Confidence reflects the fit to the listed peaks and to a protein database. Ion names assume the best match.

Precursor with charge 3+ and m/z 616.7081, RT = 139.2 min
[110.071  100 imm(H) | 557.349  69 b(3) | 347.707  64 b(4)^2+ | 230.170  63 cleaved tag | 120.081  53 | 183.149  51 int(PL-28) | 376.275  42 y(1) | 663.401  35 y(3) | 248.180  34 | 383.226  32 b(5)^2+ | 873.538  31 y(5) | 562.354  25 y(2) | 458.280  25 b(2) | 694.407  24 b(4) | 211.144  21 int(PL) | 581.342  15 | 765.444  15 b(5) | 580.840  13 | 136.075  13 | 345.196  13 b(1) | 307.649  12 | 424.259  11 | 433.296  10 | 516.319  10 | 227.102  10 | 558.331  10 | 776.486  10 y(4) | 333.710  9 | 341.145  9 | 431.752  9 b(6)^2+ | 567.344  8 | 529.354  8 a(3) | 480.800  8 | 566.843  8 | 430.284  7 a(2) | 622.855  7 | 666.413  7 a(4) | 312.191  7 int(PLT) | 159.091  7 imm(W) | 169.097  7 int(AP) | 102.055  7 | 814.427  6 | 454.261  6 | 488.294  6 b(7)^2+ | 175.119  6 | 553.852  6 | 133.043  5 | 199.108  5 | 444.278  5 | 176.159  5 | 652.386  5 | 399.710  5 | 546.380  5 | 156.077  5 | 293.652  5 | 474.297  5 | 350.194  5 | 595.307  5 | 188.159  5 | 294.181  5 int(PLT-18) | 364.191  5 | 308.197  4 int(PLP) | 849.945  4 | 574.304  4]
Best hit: (+229.16)-DLVHAPLPLTWK(+229.16)
Estimated confidence: 99%
Molecular formula: C83[13C]8H144N18[15N]2O20; Calculated mass: 1847.1075 Da; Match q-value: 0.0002; Protein's organism: Mus musculus

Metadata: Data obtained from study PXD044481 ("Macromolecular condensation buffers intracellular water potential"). This one is from Mus musculus. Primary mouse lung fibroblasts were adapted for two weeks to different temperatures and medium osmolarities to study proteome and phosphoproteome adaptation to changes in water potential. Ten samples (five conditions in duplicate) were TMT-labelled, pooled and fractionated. Sample conditions: material: primary lung fibroblasts; tmt channels: control, hypoosmotic, hyperosmotic, low temperature, high temperature (duplicates) mixed in one run. Proteins were digested with trypsin. Spectra were recorded on Q Exactive using HCD fragmentation.